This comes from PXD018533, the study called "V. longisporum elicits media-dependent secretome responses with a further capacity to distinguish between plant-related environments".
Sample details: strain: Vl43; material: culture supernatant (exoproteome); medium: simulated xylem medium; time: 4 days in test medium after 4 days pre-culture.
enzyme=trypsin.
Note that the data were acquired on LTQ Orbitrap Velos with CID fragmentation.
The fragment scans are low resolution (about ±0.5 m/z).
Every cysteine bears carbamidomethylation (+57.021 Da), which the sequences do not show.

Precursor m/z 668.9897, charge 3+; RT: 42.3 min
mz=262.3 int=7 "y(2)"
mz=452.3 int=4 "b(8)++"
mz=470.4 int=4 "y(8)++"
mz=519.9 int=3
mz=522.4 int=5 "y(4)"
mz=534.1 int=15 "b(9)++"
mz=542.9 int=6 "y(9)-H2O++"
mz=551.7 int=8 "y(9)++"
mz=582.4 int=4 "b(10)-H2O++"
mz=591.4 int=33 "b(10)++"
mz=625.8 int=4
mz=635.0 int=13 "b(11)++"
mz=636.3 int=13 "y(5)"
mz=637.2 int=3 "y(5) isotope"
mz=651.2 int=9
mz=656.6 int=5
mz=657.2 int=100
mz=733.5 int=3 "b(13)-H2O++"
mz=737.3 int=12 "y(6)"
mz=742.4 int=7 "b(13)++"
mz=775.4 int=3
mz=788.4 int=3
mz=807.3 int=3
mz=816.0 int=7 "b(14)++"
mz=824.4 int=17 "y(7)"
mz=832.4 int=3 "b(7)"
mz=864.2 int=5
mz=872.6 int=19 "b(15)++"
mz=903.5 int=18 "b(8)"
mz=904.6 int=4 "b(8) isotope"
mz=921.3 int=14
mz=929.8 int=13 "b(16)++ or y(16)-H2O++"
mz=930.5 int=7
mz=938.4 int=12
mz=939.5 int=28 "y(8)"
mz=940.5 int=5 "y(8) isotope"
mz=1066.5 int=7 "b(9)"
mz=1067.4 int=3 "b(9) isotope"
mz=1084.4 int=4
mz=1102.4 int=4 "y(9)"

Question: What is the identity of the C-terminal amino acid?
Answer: Lysine (K).

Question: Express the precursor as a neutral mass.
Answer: Result 2003.947 Da; calc: (m/z − 1.00728) × 3.

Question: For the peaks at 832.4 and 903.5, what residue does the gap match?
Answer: Observed difference: 71.1. Matching residue: alanine (A). Residue mass: 71.0.

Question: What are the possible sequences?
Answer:
#1 KPYQLSDAYDSTNFLDK, probability 99%

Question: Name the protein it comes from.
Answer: GH16 domain-containing protein (BN1708_015784, A0A0G4M7C8), residues 22 to 38; number of other genes with the same peptide: 1.